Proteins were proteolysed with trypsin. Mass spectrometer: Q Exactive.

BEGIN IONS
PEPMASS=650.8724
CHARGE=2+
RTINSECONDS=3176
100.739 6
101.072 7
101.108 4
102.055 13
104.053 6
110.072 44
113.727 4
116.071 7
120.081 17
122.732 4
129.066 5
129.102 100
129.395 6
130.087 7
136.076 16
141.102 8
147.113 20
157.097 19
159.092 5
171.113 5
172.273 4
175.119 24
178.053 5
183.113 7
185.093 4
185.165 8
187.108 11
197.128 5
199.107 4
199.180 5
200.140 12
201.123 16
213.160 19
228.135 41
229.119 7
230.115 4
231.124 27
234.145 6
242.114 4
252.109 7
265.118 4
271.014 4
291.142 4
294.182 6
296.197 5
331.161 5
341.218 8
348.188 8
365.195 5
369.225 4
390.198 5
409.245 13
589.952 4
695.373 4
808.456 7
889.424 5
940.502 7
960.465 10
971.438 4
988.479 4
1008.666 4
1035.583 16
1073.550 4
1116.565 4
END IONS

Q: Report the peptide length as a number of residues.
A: It has 11 residues.

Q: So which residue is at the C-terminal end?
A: Lysine [K].

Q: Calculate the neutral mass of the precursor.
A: The calculation (m/z − 1.00728) × 2 returns 1299.730 Da.

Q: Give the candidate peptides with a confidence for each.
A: KHNLISFINSK
P(correct): 0.99

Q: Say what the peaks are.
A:
- 129.10: y1-H2O
- 110.07: imm(H)
- 147.11: y1
- 120.08: imm(F)
- 1035.58: y9
- 348.19: y3
- 341.22: internal-NLI
- 130.09: y1-NH3
- 808.46: y7
- 234.15: y2
- 331.16: y3-NH3
- 365.20: internal-HNL
- 695.37: y6
- 101.11: a1

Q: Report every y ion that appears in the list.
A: y1, y2, y3, y6, y7 and y9.

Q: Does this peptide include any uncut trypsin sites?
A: Yes, 1; the enzyme did not cut after K1.